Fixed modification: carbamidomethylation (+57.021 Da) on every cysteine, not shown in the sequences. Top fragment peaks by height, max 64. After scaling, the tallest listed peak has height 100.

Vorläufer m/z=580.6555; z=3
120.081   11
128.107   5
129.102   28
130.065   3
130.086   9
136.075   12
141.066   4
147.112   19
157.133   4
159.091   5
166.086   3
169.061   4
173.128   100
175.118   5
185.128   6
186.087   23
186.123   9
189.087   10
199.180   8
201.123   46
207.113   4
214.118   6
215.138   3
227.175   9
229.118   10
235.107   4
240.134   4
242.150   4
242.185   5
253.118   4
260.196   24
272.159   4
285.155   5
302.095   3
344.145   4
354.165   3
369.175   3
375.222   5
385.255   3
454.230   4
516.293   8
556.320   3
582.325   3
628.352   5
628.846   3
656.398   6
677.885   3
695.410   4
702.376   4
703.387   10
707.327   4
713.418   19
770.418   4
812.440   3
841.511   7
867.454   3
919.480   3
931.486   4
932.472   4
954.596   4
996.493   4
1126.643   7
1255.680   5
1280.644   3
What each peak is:
y1 147.112
y2 260.196
y3 375.222
y6 656.398
y7 713.418
y8 841.511
y9 954.596
y11 1126.643
y12 1255.680
y12++ 628.352
y13++ 677.885
y15++ 770.418
b2 201.123
b3 272.159
y1-H2O 129.102
y1-NH3 130.086
y2-H2O 242.185
y7-H2O 695.410
b4-NH3 369.175
a2 173.128
int(LA-CO) 157.133
int(LA) 185.128
int(AN) 186.087
int(KG) 186.123
int(NV) 214.118
int(VE) 229.118
int(ANV) 285.155
int(EGD) 302.095
Putative peptide: SLANVEGDLKGPALDIK
How sure: near certain
Other candidates: n/a
Modified residues: none | Elemental formula: C76H130N20O26 | Bond coverage: 12 of 16 | Organism: Homo sapiens | Measured neutral mass: 1738.945 Da

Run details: Derived from Homo sapiens. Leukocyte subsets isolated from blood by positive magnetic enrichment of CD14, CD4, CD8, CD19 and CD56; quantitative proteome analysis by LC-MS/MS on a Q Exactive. Sample details: clinical group: rheumatoid arthritis; material: CD14+ monocytes; treatment: tocilizumab; time: 4 months; method: LC-MS/MS Q Exactive. Fragmentation used: HCD.